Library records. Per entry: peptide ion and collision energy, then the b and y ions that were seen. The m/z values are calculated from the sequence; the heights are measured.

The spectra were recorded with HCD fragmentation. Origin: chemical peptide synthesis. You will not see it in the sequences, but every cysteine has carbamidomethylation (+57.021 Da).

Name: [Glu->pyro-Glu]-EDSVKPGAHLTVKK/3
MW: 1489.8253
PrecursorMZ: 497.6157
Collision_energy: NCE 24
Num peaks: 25
147.113 65 y1
227.066 2 b2
275.208 5 y2
294.708 4 y5++
314.098 2 b3
363.237 21 y6++
374.276 5 y3
413.167 9 b4
427.266 2 y8++
452.220 100 b9++
475.324 41 y4
475.793 80 y9++
508.762 43 b10++
539.840 37 y10++
541.262 5 b5
559.285 18 b11++
588.408 42 y5
608.820 17 b12++
632.890 4 y12++
672.867 72 b13++
695.336 2 b7
766.373 14 b8
1016.516 2 b10
1117.564 2 b11
1216.632 6 b12

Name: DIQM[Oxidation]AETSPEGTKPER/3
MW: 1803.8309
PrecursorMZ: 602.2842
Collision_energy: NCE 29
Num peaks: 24
175.119 5 y1
229.118 25 b2
344.193 10 y6++
357.177 22 b3
401.214 24 y3
408.714 1 y7++
457.241 55 y8++
500.757 34 y9++
504.212 13 b4
529.309 6 y4
551.280 53 y10++
575.249 6 b5
615.802 48 y11++
630.357 2 y5
651.320 100 y12++
687.378 18 y6
704.292 1 b6
724.838 80 y13++
788.867 29 y14++
816.421 6 y7
913.474 39 y8
1000.506 12 y9
1101.553 11 y10
1230.596 3 y11

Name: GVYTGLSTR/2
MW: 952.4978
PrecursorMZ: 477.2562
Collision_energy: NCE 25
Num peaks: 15
157.097 22 b2
175.119 2 y1
276.167 3 y2
317.680 1 y6++
320.160 15 b3
363.199 18 y3
399.211 37 y7++
421.208 10 b4
476.283 13 y4
478.230 2 b5
533.304 100 y5
591.314 2 b6
634.352 91 y6
779.393 10 b8
797.415 89 y7

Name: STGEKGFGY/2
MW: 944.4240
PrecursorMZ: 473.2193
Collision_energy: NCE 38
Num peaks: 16
182.081 100 y1
189.087 55 b2
239.103 59 y2
246.108 2 b3
354.172 34 b7++
375.151 5 b4
386.171 4 y3
443.193 3 y4
503.246 3 b5
560.267 7 b6
571.287 69 y5
700.330 11 y6
707.336 3 b7
757.352 67 y7
764.357 5 b8
858.399 6 y8

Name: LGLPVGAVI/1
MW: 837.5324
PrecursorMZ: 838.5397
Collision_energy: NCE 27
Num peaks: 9
284.197 4 b3
359.229 2 y4
381.250 6 b4
480.318 16 b5
537.340 21 b6
555.350 100 y6
608.377 38 b7
668.434 10 y7
707.445 37 b8

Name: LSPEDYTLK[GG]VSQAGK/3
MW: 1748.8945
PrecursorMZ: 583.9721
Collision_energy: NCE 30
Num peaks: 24
147.113 9 y1
201.123 41 b2
204.134 13 y2
275.171 17 y3
403.230 6 y4
416.238 22 y7++
472.780 10 y8++
490.262 56 y5
523.304 3 y9++
589.330 62 y6
604.835 4 y10++
662.349 6 y11++
674.343 1 b11++
726.870 5 y12++
738.372 1 b12++
775.396 100 y13++
806.357 2 b7
818.912 16 y14++
831.468 28 y7
944.552 11 y8
1045.600 11 y9
1208.663 5 y10
1323.690 6 y11
1452.733 2 y12

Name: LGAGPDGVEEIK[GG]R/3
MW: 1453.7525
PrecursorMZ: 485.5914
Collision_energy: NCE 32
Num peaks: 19
171.113 24 b2
175.119 17 y1
265.674 2 y3++
299.171 4 b4
417.257 23 y2
511.251 2 b6
530.341 28 y3
568.273 11 b7
578.801 27 y9++
607.312 17 y10++
642.831 4 y11++
659.383 49 y4
667.341 5 b8
671.341 7 y12++
788.426 100 y5
887.495 13 y6
944.516 27 y7
1059.543 19 y8
1156.596 3 y9

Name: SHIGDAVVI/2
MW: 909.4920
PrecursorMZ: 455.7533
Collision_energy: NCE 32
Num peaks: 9
132.102 47 y1
225.098 33 b2
231.170 32 y2
338.182 25 b3
395.204 5 b4
510.231 17 b5
581.268 93 b6
680.336 100 b7
779.405 14 b8

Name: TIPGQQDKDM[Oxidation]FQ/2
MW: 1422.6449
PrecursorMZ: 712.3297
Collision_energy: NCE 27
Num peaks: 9
147.076 4 y1
215.139 4 b2
294.145 3 y2
605.264 100 y10++
684.302 1 y5
799.329 2 y6
927.388 1 y7
1112.468 2 y9
1209.521 9 y10

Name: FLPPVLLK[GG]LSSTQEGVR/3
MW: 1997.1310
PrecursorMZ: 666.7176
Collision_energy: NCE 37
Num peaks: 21
175.119 13 y1
261.160 16 b2
274.187 1 y2
331.209 24 y3
345.182 1 y6++
460.251 24 y4
568.366 1 b9++
588.310 27 y5
609.826 4 y10++
666.367 4 y11++
689.358 29 y6
722.910 2 y12++
776.390 54 y7
820.970 9 y14++
863.422 100 y8
869.497 60 y15++
976.506 58 y9
1218.644 26 y10
1331.728 18 y11
1444.812 12 y12
1640.933 3 y14

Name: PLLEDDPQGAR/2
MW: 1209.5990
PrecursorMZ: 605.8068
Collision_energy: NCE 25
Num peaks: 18
175.119 3 y1
211.144 79 b2
303.178 5 y3
324.228 26 b3
431.236 1 y4
453.271 18 b4
500.738 9 y9++
528.289 77 y5
557.280 6 y10++
568.298 15 b5
643.316 22 y6
683.325 34 b6
758.343 33 y7
887.385 57 y8
908.436 2 b8
1000.469 100 y9
1036.495 1 b10
1113.553 17 y10